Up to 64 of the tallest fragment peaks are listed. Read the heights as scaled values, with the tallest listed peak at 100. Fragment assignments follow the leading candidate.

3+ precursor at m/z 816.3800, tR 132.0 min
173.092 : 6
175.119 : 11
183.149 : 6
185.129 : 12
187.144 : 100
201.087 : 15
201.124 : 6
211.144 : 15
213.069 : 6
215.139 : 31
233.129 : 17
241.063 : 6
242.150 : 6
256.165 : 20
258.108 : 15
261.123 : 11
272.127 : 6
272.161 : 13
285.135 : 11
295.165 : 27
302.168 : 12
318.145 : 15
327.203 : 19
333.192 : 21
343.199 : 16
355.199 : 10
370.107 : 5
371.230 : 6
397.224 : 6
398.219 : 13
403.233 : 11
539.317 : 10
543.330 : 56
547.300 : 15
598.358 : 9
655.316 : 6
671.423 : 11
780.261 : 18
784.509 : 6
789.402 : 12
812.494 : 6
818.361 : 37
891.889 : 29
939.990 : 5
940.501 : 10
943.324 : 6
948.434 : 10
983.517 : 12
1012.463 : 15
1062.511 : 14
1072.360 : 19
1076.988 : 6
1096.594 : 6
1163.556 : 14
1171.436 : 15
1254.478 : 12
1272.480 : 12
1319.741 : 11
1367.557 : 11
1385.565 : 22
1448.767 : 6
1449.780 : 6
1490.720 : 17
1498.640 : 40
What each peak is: y2+ +YL at 295.165, b2+ +C[Pyro-carbamidomethyl]P at 241.063, b3+ +E at 370.107, b7+ at 780.261, b8+ +Y at 943.324, b9+ +E at 1072.360, b10+ +V at 1171.436, b11+ +T at 1272.480, b12+ +L at 1385.565, b13+ +L at 1498.640, b14++ +H at 818.361, b15++ +F at 891.889, b16++ +L at 948.434, b17++ +Q at 1012.463, b18++ +E at 1076.988, b11-H2O+ at 1254.478, b12-H2O+ at 1367.557, a2+ at 213.069, LHF internal at 398.219
Match: C[Pyro-carbamidomethyl]PESGEHYEVTLLHFLQEYL
Confidence: 0.75

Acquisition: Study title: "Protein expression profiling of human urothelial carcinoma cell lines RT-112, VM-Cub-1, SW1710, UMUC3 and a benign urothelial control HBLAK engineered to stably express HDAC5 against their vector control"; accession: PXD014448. The specimen is from Homo sapiens. The protein sample was treated with trypsin for digestion. Data were collected with HCD fragmentation on Q Exactive.